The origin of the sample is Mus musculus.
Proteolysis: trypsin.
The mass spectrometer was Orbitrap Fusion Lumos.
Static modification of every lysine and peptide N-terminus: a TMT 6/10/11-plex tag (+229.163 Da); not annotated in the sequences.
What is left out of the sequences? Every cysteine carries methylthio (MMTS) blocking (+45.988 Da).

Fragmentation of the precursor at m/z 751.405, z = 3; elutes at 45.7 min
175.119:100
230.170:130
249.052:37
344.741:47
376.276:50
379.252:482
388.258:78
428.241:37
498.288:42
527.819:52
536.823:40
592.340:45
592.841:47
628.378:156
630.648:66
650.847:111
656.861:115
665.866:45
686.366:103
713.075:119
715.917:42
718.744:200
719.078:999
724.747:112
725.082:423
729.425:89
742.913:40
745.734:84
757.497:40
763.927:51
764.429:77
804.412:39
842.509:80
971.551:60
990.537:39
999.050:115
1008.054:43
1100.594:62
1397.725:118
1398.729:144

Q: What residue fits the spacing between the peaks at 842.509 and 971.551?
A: With a residue mass of 129.043, glutamate (E) matches the gap of 129.042.

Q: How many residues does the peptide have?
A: The peptide has 16 residues.

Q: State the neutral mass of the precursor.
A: It is 2251.193 Da, since (m/z − 1.00728) × 3 gives that value.

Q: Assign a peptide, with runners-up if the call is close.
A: TKS(+79.97)PAEEELTPSAVVR
Reliability: firm, 98%

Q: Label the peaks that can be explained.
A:
- 175.119: y1+
- 230.170: intact tag
- 344.741: b2++
- 379.252: b3-H3PO4++
- 428.241: b3++
- 527.819: b6-H3PO4++
- 592.340: b7-H3PO4++
- 592.841: b7-H3PO4++ isotope
- 628.378: y6+
- 650.847: y12++
- 656.861: b8-H3PO4++
- 718.744: precursor-H3PO4+++
- 729.425: y7+
- 745.734: precursor-NH3+++
- 757.497: b3-H3PO4+
- 763.927: b10-H3PO4++
- 764.429: b10-H3PO4++ isotope
- 842.509: y8+
- 971.551: y9+
- 1100.594: y10+
- 1397.725: y13+
- 1398.729: y13+ isotope

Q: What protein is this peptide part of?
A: Pleckstrin homology domain-containing family A member 6 (Plekha6, Q7TQG1), residues 899 to 914.